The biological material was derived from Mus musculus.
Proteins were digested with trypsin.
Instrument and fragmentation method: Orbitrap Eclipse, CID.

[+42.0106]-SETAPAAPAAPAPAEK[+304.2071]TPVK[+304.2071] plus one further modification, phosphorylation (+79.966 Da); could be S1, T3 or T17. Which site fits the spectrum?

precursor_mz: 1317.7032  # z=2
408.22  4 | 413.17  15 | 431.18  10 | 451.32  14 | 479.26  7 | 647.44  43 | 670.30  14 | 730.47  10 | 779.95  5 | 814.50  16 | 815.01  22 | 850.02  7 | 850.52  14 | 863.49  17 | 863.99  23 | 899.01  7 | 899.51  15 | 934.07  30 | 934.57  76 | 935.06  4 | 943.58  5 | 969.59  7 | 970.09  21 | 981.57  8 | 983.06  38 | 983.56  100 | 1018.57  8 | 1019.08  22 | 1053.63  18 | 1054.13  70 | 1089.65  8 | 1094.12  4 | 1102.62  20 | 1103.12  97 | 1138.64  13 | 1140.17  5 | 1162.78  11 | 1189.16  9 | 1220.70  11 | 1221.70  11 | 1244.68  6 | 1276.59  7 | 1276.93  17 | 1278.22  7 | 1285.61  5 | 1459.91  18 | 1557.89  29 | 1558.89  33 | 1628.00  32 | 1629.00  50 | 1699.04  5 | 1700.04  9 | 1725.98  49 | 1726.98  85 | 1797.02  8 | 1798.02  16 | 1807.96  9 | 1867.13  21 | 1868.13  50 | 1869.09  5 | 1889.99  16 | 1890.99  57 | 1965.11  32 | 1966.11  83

Compatible with y13^2 at 983.06, y10 at 1725.98 and y13 at 1965.11: T17. Not compatible: T3. Modification at T17 explains y13^2 at 983.06, y10 at 1725.98 and y13 at 1965.11; modification at S1 does not. The modification is on T17: [+42.0106]-SETAPAAPAAPAPAEK[+304.2071]T[+79.9663]PVK[+304.2071].

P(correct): 99%
Fragment ions: 451.32 = y1, 647.44 = y3, 1557.89 = y8, 1725.98 = y10, 863.49 = y10^2, 1797.02 = y11, 899.01 = y11^2, 1965.11 = y13, 983.06 = y13^2, 1018.57 = y14^2, 1102.62 = y16^2, 431.18 = b4, 670.30 = b7, 1162.78 = y5-98, 1459.91 = y8-98, 1628.00 = y10-98, 814.50 = y10-98^2, 1699.04 = y11-98, 850.02 = y11-98^2, 1867.13 = y13-98, 934.07 = y13-98^2, 969.59 = y14-98^2, 1053.63 = y16-98^2, 1094.12 = y16-17^2, 1244.68 = y19-17^2, 413.17 = b4-18, 1889.99 = b17-98, 408.22 = int. PAAPA, 479.26 = int. PAAPAA, 815.01 = y10-98^2 13C, 863.99 = y10^2 13C, 899.51 = y11^2 13C, 1558.89 = y8 13C, 1629.00 = y10-98 13C, 1700.04 = y11-98 13C, 1726.98 = y10 13C, 1798.02 = y11 13C